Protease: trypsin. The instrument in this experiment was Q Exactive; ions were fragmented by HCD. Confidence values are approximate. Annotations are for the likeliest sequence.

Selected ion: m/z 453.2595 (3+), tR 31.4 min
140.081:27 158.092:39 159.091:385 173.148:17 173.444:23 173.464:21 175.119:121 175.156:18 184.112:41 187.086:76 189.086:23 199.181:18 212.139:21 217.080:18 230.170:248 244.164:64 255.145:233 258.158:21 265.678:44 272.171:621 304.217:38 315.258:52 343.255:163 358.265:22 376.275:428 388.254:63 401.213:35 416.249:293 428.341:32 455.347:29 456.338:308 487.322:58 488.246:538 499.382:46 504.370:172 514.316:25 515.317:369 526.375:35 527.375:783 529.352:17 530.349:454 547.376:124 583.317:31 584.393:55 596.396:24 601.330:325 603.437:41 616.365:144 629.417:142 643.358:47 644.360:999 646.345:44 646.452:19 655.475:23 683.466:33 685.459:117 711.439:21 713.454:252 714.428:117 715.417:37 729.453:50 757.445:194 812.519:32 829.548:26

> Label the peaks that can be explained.
175.119 (y1 +R), 272.171 (y2 +P), 401.213 (y3 +E), 488.246 (y4 +S), 601.330 (y5 +L), 416.249 (b1 +[+229.1629]-W), 515.317 (b2 +V), 644.360 (b3 +E), 757.445 (b4 +I), 158.092 (y1-NH3), 255.145 (y2-NH3), 583.317 (y5-H2O), 388.254 (a1), 487.322 (a2), 616.365 (a3), 729.453 (a4), 189.086 (internal SE-CO), 217.080 (internal SE), 159.091 (Imm-W), 230.170 (whole tag)

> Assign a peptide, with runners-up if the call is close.
* [+229.1629]-WVEILSEPR [99%]

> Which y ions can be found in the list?
y1, y2, y3, y4 and y5.